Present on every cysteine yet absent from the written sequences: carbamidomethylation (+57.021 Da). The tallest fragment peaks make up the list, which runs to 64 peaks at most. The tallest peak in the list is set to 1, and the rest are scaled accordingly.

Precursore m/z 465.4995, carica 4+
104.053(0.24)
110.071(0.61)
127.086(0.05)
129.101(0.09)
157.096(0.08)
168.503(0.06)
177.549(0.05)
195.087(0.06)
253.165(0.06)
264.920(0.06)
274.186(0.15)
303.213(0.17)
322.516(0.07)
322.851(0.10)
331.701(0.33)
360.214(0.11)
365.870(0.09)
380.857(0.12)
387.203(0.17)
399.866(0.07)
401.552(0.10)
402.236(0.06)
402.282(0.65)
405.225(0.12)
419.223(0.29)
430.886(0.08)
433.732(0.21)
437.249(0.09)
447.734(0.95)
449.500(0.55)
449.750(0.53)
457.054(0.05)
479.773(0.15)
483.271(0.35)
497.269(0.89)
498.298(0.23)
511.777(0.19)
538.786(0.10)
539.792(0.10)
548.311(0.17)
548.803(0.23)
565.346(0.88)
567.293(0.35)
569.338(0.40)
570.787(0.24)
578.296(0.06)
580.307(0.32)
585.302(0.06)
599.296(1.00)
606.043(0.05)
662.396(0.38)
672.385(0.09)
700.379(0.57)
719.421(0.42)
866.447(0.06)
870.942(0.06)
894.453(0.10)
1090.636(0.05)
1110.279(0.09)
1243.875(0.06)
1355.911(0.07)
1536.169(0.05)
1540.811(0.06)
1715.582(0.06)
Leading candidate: IRIDAMHGVM[+15.9949]GPYVRK - 99%
Modified residues: oxidation on M10
Formula: C81H135N25O21S2
Theoretical neutral mass: 1857.9706 Da
Mass error: -0.9 ppm
Share of listed intensity explained: 83%
Bond coverage: 11 of 15
Species: Homo sapiens
Observed mass: 1857.969 Da
Order not shown by the fragments: I1-D4, R15-K16
Ions assigned: {"immonium M": 104.053, "immonium H": 110.071, "b2-NH3^2": 127.086, "y1-H2O": 129.101, "internal GV": 157.096, "internal HG": 195.087, "b2-NH3": 253.165, "y2": 303.213, "y8^3": 322.516, "y5^2": 331.701, "y6^2": 360.214, "b10^3": 380.857, "y10^3": 387.203, "b11^3": 399.866, "y3": 402.282, "b7^2": 419.223, "y11^3": 430.886, "y7^2": 433.732, "b8^2": 447.734, "precursor-CH4SO^4": 449.500, "precursor-CH4SO^4+i": 449.750, "y9-CH4SO^2": 479.773, "y8^2": 483.271, "b9^2": 497.269, "b4": 498.298, "y9^2": 511.777, "y4-NH3": 548.311, "y4": 565.346, "b5": 569.338, "b10^2": 570.787, "y10^2": 580.307, "b11^2": 599.296, "y5": 662.396, "a6": 672.385, "b6": 700.379, "y6": 719.421, "y7": 866.447, "b8": 894.453}

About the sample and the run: Species sampled: Homo sapiens. Digestion of the proteins employed trypsin. Fragmentation mode: HCD.